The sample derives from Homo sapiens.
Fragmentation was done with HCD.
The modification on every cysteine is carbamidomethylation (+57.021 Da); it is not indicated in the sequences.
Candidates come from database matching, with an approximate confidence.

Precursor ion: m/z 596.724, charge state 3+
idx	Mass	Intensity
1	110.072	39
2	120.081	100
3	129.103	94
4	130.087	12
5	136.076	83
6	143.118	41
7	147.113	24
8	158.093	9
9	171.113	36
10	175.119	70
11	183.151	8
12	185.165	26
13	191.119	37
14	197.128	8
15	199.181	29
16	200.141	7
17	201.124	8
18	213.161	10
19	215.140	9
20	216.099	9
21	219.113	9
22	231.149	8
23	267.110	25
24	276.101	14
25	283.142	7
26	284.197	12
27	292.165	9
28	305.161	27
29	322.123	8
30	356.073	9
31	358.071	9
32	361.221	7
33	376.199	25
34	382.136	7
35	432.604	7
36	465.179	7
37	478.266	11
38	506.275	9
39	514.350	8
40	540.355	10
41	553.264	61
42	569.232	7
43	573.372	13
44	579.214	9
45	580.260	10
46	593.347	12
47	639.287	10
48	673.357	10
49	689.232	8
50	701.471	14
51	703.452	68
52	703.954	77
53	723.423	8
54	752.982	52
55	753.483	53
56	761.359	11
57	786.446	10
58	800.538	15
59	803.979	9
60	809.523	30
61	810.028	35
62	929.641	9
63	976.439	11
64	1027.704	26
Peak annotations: y1 +R 175.119, y3 +VS 361.221, y5 +LV 573.372, y6 +K 701.471, y7 +V 800.538, y9 +VK 1027.704, y9 2+ 514.350, y12 2+ +SYK 703.452, y13 2+ +V 752.982, y14 2+ +I 809.523, b2 +GI 171.113, b3 +I 284.197, y1-NH3 158.093, a2 143.118, int. VSYK 478.266, immonium Y 136.076, y12 2+ isotope 703.954, y13 2+ isotope 753.483, y14 2+ isotope 810.028
Match: GIIVSYKVKVKLVVSR - 99%
Monoisotopic mass: 1787.1397 Da
Matched intensity: 45%
Bonds covered: 9 of 15
Protein: Beta-arrestin-1 (ARRB1, P49407)
Position in protein: 316-331
Species: Homo sapiens
Neutral mass: 1787.150 Da
Order not fixed by the main ion series: G1-I2, S5-K7, V8-K9, L12-V13, V14-S15